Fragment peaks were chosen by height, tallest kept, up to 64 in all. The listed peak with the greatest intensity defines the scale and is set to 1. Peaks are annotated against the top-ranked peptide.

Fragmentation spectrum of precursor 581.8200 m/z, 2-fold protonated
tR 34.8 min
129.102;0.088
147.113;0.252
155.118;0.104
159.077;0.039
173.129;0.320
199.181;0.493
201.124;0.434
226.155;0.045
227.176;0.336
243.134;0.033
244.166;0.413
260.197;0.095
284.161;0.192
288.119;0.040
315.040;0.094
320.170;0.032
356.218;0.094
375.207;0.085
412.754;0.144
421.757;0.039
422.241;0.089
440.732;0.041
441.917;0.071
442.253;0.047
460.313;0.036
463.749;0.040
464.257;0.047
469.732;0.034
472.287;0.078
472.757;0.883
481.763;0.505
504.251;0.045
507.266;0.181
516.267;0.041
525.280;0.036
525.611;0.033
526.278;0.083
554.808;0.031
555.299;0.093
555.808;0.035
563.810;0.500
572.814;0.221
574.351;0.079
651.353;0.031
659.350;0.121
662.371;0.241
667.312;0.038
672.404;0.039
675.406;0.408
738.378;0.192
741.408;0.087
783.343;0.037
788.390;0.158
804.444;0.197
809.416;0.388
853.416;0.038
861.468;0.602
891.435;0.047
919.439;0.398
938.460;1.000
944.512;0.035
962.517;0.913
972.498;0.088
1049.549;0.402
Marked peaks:
  129.10 y1-H2O
  147.11 y1
  159.08 int TG
  173.13 a2
  199.18 int LI-CO
  201.12 b2
  227.18 int LI
  260.20 y2
  284.16 b3-H2O
  288.12 int TGE
  460.31 y4
  472.76 y9-H2O 2+
  481.76 y9 2+
  516.27 y10-H2O 2+
  525.28 y10 2+
  572.81 precursor-H2O 2+
  574.35 y5
  675.41 y6
  804.44 y7
  861.47 y8
  944.51 y9-H2O
  962.52 y9
  1049.55 y10
Possible sequences: {"LSTGETNSLIK": "confident"}
Chemical formula: C49H87N13O19
Calculated monoisotopic mass: 1161.6241 Da
Cleavages seen: 9 of 10
Neutral mass: 1161.625 Da

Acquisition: Derived from Homo sapiens. Fragmentation | HCD.